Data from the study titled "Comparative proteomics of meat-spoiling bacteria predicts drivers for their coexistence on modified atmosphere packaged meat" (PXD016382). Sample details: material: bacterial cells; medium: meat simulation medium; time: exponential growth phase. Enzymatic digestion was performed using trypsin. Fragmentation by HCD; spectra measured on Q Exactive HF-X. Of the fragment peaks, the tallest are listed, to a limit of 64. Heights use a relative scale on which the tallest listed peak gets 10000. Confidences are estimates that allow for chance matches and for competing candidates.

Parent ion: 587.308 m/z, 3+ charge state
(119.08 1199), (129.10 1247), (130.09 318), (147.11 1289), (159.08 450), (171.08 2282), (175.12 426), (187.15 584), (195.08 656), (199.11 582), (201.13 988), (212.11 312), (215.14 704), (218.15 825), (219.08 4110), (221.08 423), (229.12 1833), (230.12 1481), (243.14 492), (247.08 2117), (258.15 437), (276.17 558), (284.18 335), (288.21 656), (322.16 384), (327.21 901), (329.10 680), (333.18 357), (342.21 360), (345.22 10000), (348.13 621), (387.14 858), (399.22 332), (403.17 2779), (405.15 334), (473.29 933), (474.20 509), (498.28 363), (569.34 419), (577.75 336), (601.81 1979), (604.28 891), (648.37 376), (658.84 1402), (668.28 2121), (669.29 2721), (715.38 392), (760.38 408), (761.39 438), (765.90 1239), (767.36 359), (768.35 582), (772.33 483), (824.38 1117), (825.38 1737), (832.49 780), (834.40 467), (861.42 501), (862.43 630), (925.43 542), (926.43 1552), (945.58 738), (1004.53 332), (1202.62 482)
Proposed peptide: TQTINPTGLGKDEETR [very likely]
PTMs: none
Molecular formula: C72H122N22O29
Theoretical neutral mass: 1758.8748 Da
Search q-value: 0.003
Cleavage: one end was not made by the enzyme
Stretches of unproven order: T1-Q2, P6-L9, G10-E14
Fragment assignments:
175.12 → y(1)
276.17 → y(2)
834.40 → y(7)
1202.62 → y(11)
601.81 → y(11)++
658.84 → y(12)++
715.38 → y(13)++
765.90 → y(14)++
230.12 → b(2)
212.11 → b(2)-H2O